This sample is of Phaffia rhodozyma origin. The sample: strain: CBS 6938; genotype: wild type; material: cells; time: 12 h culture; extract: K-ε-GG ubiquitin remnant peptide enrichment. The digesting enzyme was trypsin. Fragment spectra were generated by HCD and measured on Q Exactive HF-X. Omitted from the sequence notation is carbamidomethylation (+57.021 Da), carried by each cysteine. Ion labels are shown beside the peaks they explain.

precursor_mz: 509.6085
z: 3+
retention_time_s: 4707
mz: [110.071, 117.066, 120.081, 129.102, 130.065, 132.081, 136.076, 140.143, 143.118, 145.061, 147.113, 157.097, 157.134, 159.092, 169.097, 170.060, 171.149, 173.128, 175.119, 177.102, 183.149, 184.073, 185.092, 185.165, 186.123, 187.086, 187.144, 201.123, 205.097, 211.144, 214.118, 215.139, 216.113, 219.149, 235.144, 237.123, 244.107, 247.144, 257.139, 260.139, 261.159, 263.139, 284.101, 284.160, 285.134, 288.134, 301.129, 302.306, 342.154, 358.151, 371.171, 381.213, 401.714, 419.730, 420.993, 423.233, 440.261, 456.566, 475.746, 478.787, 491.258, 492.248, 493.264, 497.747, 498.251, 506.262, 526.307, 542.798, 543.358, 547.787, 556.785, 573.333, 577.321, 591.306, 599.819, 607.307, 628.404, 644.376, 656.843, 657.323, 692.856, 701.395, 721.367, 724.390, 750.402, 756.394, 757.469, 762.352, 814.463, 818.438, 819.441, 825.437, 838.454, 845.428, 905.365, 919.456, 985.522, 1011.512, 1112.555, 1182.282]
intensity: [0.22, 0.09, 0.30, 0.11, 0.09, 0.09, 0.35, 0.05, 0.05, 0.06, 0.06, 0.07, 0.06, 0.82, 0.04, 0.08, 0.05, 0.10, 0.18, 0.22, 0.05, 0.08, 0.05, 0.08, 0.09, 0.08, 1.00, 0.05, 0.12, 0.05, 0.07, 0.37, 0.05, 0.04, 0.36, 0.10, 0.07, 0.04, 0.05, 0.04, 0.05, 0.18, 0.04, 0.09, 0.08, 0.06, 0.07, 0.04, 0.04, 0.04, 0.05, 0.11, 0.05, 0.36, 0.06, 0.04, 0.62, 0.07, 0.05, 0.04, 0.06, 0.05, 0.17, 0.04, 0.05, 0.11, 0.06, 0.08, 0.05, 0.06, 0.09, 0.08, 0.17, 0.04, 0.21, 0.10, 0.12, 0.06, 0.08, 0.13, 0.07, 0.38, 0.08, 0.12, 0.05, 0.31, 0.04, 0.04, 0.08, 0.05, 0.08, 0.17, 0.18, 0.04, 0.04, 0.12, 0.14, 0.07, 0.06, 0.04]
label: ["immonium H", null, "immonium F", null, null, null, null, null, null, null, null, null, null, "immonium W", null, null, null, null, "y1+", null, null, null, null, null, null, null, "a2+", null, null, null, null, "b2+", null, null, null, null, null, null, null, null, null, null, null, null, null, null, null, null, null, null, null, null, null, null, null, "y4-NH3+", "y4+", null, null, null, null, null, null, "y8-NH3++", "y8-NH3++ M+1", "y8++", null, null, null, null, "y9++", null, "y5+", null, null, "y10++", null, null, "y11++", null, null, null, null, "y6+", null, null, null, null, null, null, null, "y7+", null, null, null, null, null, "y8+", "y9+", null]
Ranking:
#1 TLVTTWTFHPPAR 99%
Precursor error: -0.3 ppm; Cleavages seen: 9 of 12; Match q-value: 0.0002
Apparently also in the isolation window: VYVFEFSK (2+), giving y1+ 147.11 | b2+ 263.14 | y3+ 381.21 | y5+ 657.32 | y6+ 756.39 | y7+ 919.46